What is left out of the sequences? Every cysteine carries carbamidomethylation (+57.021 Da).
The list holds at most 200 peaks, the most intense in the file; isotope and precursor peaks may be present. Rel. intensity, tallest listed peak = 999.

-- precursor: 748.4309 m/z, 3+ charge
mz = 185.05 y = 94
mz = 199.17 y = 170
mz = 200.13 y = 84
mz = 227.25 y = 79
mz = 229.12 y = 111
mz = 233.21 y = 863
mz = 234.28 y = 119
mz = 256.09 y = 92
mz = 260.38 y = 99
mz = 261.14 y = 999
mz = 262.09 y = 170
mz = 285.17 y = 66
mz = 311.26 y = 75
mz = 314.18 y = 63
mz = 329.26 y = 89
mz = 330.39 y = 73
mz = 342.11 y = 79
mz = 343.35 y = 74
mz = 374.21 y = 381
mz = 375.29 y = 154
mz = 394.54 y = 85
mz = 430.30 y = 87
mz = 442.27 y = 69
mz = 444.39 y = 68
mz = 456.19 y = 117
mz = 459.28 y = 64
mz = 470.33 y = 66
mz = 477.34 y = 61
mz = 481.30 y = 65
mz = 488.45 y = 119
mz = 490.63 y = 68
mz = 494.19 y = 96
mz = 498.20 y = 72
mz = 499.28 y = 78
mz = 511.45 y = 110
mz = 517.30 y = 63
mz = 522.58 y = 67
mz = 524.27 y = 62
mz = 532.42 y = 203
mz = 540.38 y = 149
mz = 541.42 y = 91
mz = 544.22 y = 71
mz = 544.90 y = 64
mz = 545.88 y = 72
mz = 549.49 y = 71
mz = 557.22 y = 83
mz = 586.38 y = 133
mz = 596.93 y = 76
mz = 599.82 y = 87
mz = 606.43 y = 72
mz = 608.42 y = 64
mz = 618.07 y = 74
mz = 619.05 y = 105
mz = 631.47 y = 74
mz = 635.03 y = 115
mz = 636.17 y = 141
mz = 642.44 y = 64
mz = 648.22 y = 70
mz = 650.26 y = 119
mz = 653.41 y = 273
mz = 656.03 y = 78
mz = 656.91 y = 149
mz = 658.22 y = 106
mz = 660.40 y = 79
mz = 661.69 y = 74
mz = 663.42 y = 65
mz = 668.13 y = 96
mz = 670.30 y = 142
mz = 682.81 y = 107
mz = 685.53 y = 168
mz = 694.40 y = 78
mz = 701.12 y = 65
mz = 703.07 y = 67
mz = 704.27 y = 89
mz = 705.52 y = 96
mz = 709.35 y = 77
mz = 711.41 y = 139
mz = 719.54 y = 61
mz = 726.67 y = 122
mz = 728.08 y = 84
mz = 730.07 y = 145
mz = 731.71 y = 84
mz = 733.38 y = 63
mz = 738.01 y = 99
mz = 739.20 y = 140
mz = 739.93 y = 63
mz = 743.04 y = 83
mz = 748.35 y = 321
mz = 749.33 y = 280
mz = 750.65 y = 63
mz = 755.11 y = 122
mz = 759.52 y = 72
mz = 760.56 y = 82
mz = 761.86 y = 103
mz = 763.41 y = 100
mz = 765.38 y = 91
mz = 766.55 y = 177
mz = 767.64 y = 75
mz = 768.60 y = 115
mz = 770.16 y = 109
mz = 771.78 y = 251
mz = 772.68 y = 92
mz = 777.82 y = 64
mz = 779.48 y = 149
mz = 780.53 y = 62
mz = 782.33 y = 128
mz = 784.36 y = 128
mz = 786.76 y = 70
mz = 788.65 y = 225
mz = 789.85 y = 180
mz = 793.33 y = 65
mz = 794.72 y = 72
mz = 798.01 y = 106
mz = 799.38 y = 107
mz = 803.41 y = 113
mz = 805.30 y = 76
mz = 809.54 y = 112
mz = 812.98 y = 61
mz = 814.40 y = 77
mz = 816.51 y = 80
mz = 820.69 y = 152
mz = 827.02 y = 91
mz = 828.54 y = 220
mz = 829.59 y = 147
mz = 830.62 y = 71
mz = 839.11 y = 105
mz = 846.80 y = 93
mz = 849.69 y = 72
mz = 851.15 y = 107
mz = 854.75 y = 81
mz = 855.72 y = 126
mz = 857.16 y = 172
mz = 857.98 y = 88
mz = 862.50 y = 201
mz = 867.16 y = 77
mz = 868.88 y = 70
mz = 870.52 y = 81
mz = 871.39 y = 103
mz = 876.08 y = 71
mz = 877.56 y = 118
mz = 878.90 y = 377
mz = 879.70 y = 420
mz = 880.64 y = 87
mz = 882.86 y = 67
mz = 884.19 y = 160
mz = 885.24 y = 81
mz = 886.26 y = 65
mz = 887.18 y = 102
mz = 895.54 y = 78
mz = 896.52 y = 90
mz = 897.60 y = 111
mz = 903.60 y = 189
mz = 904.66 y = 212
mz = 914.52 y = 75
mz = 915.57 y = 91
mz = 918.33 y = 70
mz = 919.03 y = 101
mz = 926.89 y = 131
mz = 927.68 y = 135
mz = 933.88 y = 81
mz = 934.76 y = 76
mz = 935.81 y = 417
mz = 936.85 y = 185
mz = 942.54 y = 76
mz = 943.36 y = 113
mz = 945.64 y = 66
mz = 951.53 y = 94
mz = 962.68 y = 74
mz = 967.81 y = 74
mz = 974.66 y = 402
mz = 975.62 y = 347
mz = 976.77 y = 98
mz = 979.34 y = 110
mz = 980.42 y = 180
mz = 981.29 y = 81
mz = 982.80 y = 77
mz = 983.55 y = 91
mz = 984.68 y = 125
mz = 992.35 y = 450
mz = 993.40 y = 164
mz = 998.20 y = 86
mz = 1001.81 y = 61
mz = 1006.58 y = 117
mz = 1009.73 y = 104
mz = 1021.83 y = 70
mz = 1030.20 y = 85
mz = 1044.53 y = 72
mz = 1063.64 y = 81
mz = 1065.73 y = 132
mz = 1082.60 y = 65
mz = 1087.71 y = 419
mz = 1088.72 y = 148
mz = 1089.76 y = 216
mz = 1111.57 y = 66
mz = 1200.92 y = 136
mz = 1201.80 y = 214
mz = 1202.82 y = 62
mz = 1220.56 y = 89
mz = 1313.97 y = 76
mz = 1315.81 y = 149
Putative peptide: IFLLTNNNLLLADQKSGQIK
Match probability: 0.99
Modified residues: none
Chemical formula: C101H171N27O30
Theoretical neutral mass: 2242.2685 Da
Error: +1.0 ppm
Share of listed intensity explained: 24%
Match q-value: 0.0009
Protein match: Unconventional myosin-Ib (MYO1B, O43795)
Taxon: Homo sapiens
Measured neutral mass: 2242.271 Da
Order not shown by the fragments: Q14-K15, S16-Q18, I19-K20
Interpreted peaks: 233.21 [a2] | 260.38 [y2] | 261.14 [b2] | 374.21 [b3] | 532.42 [y5] | 685.53 [b6-NH3] | 771.78 [y14^2] | 788.65 [y7] | 816.51 [b7] | 828.54 [y15^2] | 878.90 [y16^2] | 903.60 [y8] | 935.81 [y17^2] | 974.66 [y9] | 992.35 [y18^2] | 1065.73 [y19^2] | 1087.71 [y10] | 1088.72 [y10 isotope] | 1313.97 [y12]

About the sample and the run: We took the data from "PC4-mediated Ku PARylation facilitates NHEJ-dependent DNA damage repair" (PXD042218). Material from Homo sapiens was analysed. The sample: strain: Huh7; material: cell lysate; treatment: immunoprecipitation with anti-PC4 antibody; extract: anti-PC4 immunoprecipitate. The protease here was trypsin. The instrument was Orbitrap Fusion, and the fragmentation method was HCD. Fragment m/z values are accurate only to about 0.5.